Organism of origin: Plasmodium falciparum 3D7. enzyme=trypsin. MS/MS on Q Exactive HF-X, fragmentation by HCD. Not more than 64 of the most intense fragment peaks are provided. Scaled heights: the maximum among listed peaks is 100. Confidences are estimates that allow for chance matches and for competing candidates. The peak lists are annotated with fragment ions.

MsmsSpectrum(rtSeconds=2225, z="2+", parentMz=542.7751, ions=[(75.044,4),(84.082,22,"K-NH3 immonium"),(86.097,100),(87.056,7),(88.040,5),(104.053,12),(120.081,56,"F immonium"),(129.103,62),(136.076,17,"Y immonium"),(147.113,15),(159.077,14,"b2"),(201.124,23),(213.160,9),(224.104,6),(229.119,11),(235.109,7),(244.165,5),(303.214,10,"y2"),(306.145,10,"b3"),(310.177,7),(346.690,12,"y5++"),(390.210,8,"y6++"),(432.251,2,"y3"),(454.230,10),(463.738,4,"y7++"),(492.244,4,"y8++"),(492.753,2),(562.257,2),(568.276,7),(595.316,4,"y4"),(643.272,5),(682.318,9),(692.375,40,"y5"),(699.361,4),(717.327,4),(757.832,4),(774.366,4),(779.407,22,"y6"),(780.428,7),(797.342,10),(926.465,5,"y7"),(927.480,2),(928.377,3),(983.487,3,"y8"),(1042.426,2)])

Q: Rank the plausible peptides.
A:
  TGFSPYEKR (99%)

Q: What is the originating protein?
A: 60S ribosomal protein L36 (PF3D7_1109900, Q8I713), residues 52 to 60.